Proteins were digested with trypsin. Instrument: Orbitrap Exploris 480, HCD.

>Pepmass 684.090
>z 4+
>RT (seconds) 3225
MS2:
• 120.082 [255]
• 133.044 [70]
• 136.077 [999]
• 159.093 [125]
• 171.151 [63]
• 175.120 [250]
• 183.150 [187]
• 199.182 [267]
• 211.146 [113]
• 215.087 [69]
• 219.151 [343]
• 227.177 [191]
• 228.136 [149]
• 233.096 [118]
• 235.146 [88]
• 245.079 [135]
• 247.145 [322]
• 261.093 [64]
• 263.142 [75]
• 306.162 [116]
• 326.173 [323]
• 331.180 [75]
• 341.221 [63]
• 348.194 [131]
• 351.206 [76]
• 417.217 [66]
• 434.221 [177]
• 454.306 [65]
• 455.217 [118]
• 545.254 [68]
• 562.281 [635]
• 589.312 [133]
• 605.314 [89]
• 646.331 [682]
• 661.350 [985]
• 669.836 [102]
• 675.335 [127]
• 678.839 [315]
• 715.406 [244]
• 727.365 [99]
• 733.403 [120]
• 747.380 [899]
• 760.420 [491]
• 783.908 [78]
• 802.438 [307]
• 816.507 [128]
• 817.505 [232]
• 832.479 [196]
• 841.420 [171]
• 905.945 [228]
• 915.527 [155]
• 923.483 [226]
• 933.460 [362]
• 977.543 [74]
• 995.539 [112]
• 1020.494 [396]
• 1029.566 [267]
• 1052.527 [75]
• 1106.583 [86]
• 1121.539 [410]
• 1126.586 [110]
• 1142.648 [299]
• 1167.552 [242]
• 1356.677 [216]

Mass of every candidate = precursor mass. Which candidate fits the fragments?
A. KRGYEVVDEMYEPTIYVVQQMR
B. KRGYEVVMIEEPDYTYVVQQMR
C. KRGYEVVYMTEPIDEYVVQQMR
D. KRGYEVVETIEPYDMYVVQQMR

Choice C (KRGYEVVYMTEPIDEYVVQQMR). Series b and y, matched ions: 11 for A, 11 for B, 20 for C and 11 for D.

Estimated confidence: 99%
What each peak is: imm(Y) (136.077); y5 (661.350); y4 (562.281); y6 (760.420); int. PID (326.173); b11^2+ (678.839); y1 (175.120); y9 (1167.552); b15^2+ (905.945); y7 (923.483); b11 (1356.677); b7 (832.479); int. PI-28 (183.150); y3 (434.221); b14^2+ (841.420); int. VQ (228.136); int. DE (245.079); b6 (733.403); int. EPID (455.217); int. MT (233.096); y2 (306.162); int. PI (211.146); b8 (995.539); b9 (1126.586); b11-18^2+ (669.836); b12^2+ (727.365); b10-18^2+ (605.314); int. VY-28 (235.146); b13^2+ (783.908); y8 (1052.527); int. VY (263.142); y5^2+ (331.180); int. MT-18 (215.087); y4-17 (545.254)